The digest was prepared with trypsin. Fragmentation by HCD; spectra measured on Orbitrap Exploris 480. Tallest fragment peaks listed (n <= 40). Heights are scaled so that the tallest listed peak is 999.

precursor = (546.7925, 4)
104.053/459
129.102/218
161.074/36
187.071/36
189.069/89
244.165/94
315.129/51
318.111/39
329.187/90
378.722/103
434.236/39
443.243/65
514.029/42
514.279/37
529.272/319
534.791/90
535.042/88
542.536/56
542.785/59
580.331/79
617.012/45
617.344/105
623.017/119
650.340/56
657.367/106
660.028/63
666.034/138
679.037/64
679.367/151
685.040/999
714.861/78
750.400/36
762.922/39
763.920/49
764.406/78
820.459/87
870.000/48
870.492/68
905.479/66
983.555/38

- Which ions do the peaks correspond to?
  244.165 is y2 +PK, 529.272 is y6, 657.367 is y7 +K, 329.187 is y7^2+, 378.722 is y8^2+ +V, 443.243 is y9^2+ +E, 763.920 is y14^2+, 820.459 is y15^2+ +L, 870.000 is y16^2+ +V, 580.331 is y16^3+, 623.017 is y17^3+ +Q, 666.034 is y18^3+ +E, 685.040 is y19^3+ +G, 514.029 is y19^4+, 189.069 is b2 +MG, 318.111 is b3 +E, 650.340 is b11^2+, 714.861 is b12^2+ +E, 129.102 is y1-H2O, 434.236 is y9-H2O^2+, 161.074 is a2, 542.536 is p-NH3^4+, 187.071 is int GE, 315.129 is int GEQ, 104.053 is imm(M), 514.279 is y19^4+ isotope, 542.785 is p-NH3^4+ isotope

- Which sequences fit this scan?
  MGEQVLKRLEDEVKGGGNPK - confident